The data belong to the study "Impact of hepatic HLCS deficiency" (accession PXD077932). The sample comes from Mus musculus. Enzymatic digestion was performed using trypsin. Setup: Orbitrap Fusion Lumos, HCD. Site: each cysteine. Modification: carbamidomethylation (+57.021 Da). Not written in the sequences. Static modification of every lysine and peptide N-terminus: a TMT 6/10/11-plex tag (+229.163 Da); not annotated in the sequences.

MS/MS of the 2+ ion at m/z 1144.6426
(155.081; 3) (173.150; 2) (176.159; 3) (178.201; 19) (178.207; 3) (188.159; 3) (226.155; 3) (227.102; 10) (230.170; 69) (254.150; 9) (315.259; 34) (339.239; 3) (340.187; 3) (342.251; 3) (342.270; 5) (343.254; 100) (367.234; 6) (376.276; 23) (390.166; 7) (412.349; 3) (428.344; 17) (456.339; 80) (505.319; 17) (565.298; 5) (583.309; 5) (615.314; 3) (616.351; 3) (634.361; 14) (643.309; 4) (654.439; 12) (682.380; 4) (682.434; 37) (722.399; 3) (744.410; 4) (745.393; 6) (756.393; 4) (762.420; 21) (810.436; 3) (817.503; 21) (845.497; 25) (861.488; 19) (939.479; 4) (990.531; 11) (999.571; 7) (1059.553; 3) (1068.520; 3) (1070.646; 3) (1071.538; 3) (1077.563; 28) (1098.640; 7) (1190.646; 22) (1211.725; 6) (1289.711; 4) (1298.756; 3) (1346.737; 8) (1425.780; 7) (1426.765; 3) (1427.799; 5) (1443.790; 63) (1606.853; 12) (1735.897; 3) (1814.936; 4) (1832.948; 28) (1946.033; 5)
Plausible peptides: {"LLPEYPGVLSEVQEEK": "firm"}
Modifications: only the fixed ones
Chemical formula: C99[13C]8H172N20[15N]2O32
Monoisotopic mass: 2287.2717 Da
Precursor mass error: -0.5 ppm
Share of listed intensity explained: 91%
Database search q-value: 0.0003
Source protein: Dihydrofolate reductase (Dhfr, P00375)
Position in protein: 159-174
Measured neutral mass: 2287.271 Da
Residues whose order the peaks leave open: none
Ion assignments:
(155.081; 3)(int. PG) (173.150; 2)(?) (176.159; 3)(?) (178.201; 19)(?) (178.207; 3)(?) (188.159; 3)(?) (226.155; 3)(?) (227.102; 10)(int. PE) (230.170; 69)(intact tag) (254.150; 9)(int. PGV) (315.259; 34)(a1) (339.239; 3)(?) (340.187; 3)(int. LPE) (342.251; 3)(?) (342.270; 5)(?) (343.254; 100)(b1) (367.234; 6)(int. PGVL) (376.276; 23)(y1) (390.166; 7)(int. PEY) (412.349; 3)(?) (428.344; 17)(a2) (456.339; 80)(b2) (505.319; 17)(y2) (565.298; 5)(?) (583.309; 5)(int. PGVLSE) (615.314; 3)(?) (616.351; 3)(y3-18) (634.361; 14)(y3) (643.309; 4)(int. PEYPGV) (654.439; 12)(a4) (682.380; 4)(?) (682.434; 37)(b4) (722.399; 3)(y11^2) (744.410; 4)(y4-18) (745.393; 6)(y4-17) (756.393; 4)(?) (762.420; 21)(y4) (810.436; 3)(?) (817.503; 21)(a5) (845.497; 25)(b5) (861.488; 19)(y5) (939.479; 4)(?) (990.531; 11)(y6) (999.571; 7)(b7) (1059.553; 3)(y7-18) (1068.520; 3)(?) (1070.646; 3)(a8) (1071.538; 3)(?) (1077.563; 28)(y7) (1098.640; 7)(b8) (1190.646; 22)(y8) (1211.725; 6)(b9) (1289.711; 4)(y9) (1298.756; 3)(b10) (1346.737; 8)(y10) (1425.780; 7)(y11-18) (1426.765; 3)(y11-17) (1427.799; 5)(b11) (1443.790; 63)(y11) (1606.853; 12)(y12) (1735.897; 3)(y13) (1814.936; 4)(y14-18) (1832.948; 28)(y14) (1946.033; 5)(y15)